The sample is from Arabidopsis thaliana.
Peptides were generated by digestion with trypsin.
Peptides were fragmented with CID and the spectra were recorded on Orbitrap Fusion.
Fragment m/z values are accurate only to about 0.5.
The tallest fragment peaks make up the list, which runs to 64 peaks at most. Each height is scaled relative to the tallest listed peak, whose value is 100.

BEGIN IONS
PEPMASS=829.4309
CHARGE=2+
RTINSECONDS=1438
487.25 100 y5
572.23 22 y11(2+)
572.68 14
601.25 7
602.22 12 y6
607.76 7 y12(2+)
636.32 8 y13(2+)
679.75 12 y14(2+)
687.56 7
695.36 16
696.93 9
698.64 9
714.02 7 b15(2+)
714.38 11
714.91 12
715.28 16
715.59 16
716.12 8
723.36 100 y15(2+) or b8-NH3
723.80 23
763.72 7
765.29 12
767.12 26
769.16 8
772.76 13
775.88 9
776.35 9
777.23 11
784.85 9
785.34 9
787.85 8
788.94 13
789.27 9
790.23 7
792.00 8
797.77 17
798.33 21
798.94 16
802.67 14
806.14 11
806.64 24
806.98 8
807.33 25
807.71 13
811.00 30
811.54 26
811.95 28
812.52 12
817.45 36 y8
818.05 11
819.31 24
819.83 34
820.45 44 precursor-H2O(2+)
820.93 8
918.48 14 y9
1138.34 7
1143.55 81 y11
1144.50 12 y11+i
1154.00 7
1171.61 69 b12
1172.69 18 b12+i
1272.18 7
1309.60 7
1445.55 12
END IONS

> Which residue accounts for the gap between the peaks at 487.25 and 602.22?
A difference of 114.97 is observed; it matches aspartate (D), residue mass 115.03.

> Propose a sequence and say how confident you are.
* IVSSGAPQTSKDGPTGR - 99%

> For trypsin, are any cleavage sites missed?
Number missed: 1, directly after K11.

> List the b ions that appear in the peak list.
b12 and b15.

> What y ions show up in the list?
y5, y6, y8, y9, y11, y12, y13 and y14.

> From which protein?
Protein ESSENTIAL FOR POTEXVIRUS ACCUMULATION 1 (EXA1, Q9FMM3), residues 358 to 374 (not unique: other genes encoding it, 3).